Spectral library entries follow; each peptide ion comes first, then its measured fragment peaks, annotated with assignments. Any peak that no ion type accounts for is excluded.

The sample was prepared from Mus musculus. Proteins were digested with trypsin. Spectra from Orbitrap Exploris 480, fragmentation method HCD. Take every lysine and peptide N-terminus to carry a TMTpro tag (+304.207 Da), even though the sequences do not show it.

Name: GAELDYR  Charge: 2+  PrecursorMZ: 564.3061
112.087 4 R-NH3 immonium
136.076 13 Y immonium
157.109 2 y1-H2O
158.093 8 y1-NH3
175.119 24 y1
201.087 2 internal AE
305.214 2 cleaved tag
320.172 2 y2-H2O
321.156 10 y2-NH3
338.182 100 y2
362.236 2 b1
405.279 1 a2
433.273 3 b2
436.183 2 y3-NH3
534.322 1 a3
562.317 10 b3
566.294 3 y4
675.401 3 b4
790.429 12 b5
Chance of being right: 99%

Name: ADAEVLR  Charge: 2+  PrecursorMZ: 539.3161
102.056 9 E immonium
112.087 17 R-NH3 immonium
158.093 22 y1-NH3
175.119 100 y1
271.177 19 y2-NH3
288.203 15 y2
305.214 13 cleaved tag
387.272 18 y3
491.280 12 b2
562.317 8 b3
587.353 69 y5
691.360 36 b4
790.431 16 b5
Chance of being right: 99%

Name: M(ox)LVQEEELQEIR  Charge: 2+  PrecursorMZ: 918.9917
175.120 24 y1
288.204 21 y2
305.215 16 cleaved tag
452.251 8 b1
501.337 9 b2-CH4SO
600.406 11 b3-CH4SO
658.391 15 y5
664.405 7 b3
728.465 7 b4-CH4SO
787.434 13 y6
886.993 100 p-CH4SO^2
916.477 11 y7
1045.518 6 y8
1115.594 8 b7-CH4SO
1173.579 11 y9
1272.648 12 y10
1385.731 14 y11
Chance of being right: 99%

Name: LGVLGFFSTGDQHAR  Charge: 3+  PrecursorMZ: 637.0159
110.072 33 H immonium
112.088 3 R-NH3 immonium
120.081 100 F immonium
158.093 4 y1-NH3
175.120 17 y1
235.108 3 internal FS
246.157 5 y2
305.214 13 cleaved tag
342.165 3 y6^2
383.216 5 y3
390.305 5 a1
392.691 3 y7^2
418.299 13 b1
475.321 22 b2
494.249 3 y4-NH3
511.275 21 y4
546.395 13 a3
574.391 42 b3
683.324 13 y6
687.475 11 b4
744.498 40 b5
784.372 12 y7
863.572 7 a6
871.405 29 y8
891.567 8 b6
1018.474 13 y9
1222.565 3 y11
Chance of being right: 99%